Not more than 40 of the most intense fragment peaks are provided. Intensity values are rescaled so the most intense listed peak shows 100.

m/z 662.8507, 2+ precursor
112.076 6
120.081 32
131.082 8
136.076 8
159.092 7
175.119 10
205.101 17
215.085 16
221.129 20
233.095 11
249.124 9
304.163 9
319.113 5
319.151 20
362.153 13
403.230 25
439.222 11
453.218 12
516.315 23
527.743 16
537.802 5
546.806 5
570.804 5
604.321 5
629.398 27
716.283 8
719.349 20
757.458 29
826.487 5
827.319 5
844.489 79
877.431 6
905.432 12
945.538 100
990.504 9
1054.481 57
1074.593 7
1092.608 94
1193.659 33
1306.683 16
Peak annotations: 175.119 is y1 +R, 304.163 is y2 +E, 403.230 is y3 +V, 516.315 is y4 +I, 629.398 is y5 +L, 757.458 is y6 +Q, 844.489 is y7 +S, 945.538 is y8 +T, 1092.608 is y9 +F, 546.806 is y9++, 1193.659 is y10 +T, 233.095 is b2 +MT, 826.487 is y7-H2O, 1074.593 is y9-H2O, 537.802 is y9-H2O++, 215.085 is b2-H2O, 362.153 is b3-H2O, 205.101 is a2, 221.129 is internal TF-CO, 249.124 is internal TF, 120.081 is imm. F
Call: MTFTSQLIVER, confident, 99%
Molecular formula: C58H97N15O18S
Mass error: +0.9 ppm
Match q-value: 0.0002
From protein: Synaptobrevin homolog YKT6 (YKT6, O15498)
Protein positions: 40-50
Neutral mass: 1323.687 Da

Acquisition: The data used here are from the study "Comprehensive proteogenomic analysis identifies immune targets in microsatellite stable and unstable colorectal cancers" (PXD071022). Material from Homo sapiens was analysed. These are peptides measured without any protease digest. Mass spectrometer used: Orbitrap Ascend.